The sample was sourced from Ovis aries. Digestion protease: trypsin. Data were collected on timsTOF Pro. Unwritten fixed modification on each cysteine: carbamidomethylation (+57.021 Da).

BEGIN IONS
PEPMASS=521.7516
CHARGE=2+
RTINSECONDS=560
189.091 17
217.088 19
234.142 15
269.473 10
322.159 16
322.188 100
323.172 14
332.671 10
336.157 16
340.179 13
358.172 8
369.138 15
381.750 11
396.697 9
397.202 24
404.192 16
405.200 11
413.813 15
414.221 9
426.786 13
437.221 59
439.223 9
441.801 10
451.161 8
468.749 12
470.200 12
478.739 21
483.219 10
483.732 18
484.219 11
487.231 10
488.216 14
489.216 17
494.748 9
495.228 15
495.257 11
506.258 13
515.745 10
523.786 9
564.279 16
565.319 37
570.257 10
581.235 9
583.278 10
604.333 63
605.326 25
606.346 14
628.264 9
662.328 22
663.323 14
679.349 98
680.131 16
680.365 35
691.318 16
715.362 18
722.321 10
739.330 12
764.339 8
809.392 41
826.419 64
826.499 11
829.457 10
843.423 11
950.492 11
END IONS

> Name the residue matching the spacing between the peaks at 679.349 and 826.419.
A residue mass of 147.068, that of phenylalanine (F), matches the observed gap of 147.070.

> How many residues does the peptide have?
Residue count: 8.

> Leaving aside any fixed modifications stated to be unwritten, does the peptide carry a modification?
None.

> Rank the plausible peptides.
SEFNKDFR
Assignment confidence: 99%
Could also be: none in contention

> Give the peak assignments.
322.188 is y2, 437.221 is y3, 565.319 is y4, 679.349 is y5, 340.179 is y5++, 826.419 is y6, 662.328 is y5-NH3, 809.392 is y6-NH3, 405.200 is y6-NH3++, 336.157 is a3, 358.172 is int(NKD)

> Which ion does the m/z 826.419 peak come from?
The peak at m/z 826.419 is assigned to y6, which represents the last 6 residues (FNKDFR), charge 1+.

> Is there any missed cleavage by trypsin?
1, on the C-terminal side of K5.

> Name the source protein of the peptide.
Tetraspanin (JEQ12_014628, A0A836A892), residues 135 to 142; number of other genes with the same peptide: 3.

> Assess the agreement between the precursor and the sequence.
Theoretical m/z = 521.7513, thus error = +0.7 ppm.